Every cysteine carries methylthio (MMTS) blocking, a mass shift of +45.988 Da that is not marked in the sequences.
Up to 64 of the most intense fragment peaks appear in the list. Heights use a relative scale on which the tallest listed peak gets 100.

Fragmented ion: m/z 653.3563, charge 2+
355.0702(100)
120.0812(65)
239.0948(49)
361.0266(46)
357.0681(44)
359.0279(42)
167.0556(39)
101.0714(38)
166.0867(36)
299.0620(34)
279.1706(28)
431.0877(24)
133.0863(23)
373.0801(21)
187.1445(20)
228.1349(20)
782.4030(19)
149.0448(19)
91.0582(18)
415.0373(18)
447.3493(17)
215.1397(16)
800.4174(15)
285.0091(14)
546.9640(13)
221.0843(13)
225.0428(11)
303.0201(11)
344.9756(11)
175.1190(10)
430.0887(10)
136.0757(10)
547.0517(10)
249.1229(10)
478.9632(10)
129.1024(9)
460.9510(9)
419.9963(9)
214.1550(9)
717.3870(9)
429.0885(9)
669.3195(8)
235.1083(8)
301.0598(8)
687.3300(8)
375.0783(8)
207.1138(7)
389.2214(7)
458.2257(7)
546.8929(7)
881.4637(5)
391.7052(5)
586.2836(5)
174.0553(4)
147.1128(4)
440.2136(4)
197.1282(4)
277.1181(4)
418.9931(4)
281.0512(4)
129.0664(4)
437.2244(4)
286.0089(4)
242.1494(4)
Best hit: TLQDQTLVQIF
Match confidence: 0.99
Molecular formula: C59H96N14O19 | Calculated mass: 1304.6976 Da | Matched intensity: 26% | Bonds covered: 7 of 10 | Protein: PHD finger protein 3 (PHF3, Q92576) | Residues: 579-589 | Order not fixed by the main ion series: T1-L2, Q3-D4, V8-Q9
Identified fragments: 166.0867 (y1+) | 279.1706 (y2+) | 215.1397 (b2+) | 458.2257 (b4+) | 586.2836 (b5+) | 687.3300 (b6+) | 800.4174 (b7+) | 389.2214 (y3-H2O+) | 197.1282 (b2-H2O+) | 440.2136 (b4-H2O+) | 669.3195 (b6-H2O+) | 782.4030 (b7-H2O+) | 187.1445 (a2+) | 101.0714 (imm(Q)) | 120.0812 (imm(F))

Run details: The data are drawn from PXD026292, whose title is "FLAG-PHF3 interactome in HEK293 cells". Sample: Homo sapiens. The study identifies PHF3 as a reader of the phosphorylated RNA polymerase II C-terminal domain and a regulator of transcription and mRNA stability. This dataset maps the PHF3 interactome: FLAG-tagged PHF3 was transiently expressed in HEK293T cells and immunoprecipitated with anti-FLAG beads, with empty-vector immunoprecipitations as controls, across several independent experiments. Recorded for this sample: strain: HEK293T; material: cells (anti-FLAG immunoprecipitate); time: 48 h after transfection. The protein sample was treated with trypsin for digestion. Setup: Q Exactive, HCD.